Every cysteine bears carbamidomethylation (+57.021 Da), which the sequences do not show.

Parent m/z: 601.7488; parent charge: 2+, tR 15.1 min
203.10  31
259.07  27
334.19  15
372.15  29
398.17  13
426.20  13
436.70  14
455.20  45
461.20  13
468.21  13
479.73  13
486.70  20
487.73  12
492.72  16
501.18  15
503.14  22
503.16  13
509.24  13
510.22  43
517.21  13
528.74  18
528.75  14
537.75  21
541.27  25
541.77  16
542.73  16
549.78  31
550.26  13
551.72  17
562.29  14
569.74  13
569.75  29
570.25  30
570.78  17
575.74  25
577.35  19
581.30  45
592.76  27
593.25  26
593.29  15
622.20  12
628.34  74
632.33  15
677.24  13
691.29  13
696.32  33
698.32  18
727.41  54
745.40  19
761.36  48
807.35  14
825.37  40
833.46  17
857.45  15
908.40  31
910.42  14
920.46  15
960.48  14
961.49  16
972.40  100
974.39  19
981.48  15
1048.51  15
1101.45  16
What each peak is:
y4+: 468.21
y5+ +L: 581.30
y6+ +D: 696.32
y7+ +E: 825.37
y8+ +M(+15.99): 972.40
y8++: 486.70
y9+ +E: 1101.45
b5+: 622.20
y6-CH4SO+: 632.33
y7-CH4SO+: 761.36
y7-H2O+: 807.35
y8-CH4SO+: 908.40
a2+: 203.10
ID: TEM(+15.99)EDLM(+15.99)SSK
Assignment confidence: 99%
Could also be: none close
Modifications: oxidation on M3 and oxidation on M7
Formula: C46H79N11O22S2
Monoisotopic mass: 1201.4843 Da
Share of listed intensity explained: 29%
Bonds covered: 6 of 9
Species: Homo sapiens
Stretches of unproven order: M7-K10

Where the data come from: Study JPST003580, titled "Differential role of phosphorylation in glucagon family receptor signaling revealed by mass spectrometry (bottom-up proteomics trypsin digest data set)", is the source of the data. Source organism: Homo sapiens. Conditions of this sample: strain: FreeStyle 293-F; material: cells; treatment: vehicle (DMSO); time: 10 min. Protein digestion was performed with trypsin.